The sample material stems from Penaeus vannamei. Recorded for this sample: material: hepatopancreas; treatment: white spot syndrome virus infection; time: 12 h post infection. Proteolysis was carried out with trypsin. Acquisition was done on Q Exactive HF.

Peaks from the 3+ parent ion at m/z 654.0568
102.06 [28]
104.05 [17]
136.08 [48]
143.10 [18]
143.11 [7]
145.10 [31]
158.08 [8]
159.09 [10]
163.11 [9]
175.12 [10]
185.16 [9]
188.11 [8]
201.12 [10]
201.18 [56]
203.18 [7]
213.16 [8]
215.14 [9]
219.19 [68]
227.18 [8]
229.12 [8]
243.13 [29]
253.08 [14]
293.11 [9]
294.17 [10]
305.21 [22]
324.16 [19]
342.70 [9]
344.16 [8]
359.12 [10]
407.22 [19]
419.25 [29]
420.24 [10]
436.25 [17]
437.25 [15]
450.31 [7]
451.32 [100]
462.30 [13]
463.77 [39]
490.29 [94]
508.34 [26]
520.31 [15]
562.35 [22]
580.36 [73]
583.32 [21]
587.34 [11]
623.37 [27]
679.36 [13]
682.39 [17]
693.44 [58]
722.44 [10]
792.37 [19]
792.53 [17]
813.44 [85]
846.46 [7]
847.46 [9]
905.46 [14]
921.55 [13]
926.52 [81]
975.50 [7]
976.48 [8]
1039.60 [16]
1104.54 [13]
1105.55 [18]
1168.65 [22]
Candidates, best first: {"(itraq8)-NAPPELLEVLEK(itraq8)": "almost certain"}
Chemical formula: C75[13C]14H150N20[15N]2O26; Monoisotopic mass: 1959.1502 Da; Error: -0.8 ppm; Intensity explained: 52%; Bonds covered: 10 of 11; Taxon: Penaeus vannamei; Residues the ladder does not order: P4-E5
Annotation: 102.06 is imm(E), 185.16 is int VL-28, 201.12 is int EV-28, 213.16 is int VL, 215.14 is int EL-28, 227.18 is int LL, 229.12 is int EV, 243.13 is int EL, 324.16 is int PPE, 419.25 is b(1), 451.32 is y(1), 462.30 is a(2), 490.29 is b(2), 562.35 is y(2)-18, 580.36 is y(2), 587.34 is b(3), 679.36 is int PPELLE, 693.44 is y(3), 813.44 is b(5), 921.55 is y(5), 926.52 is b(6), 1039.60 is b(7), 1168.65 is b(8)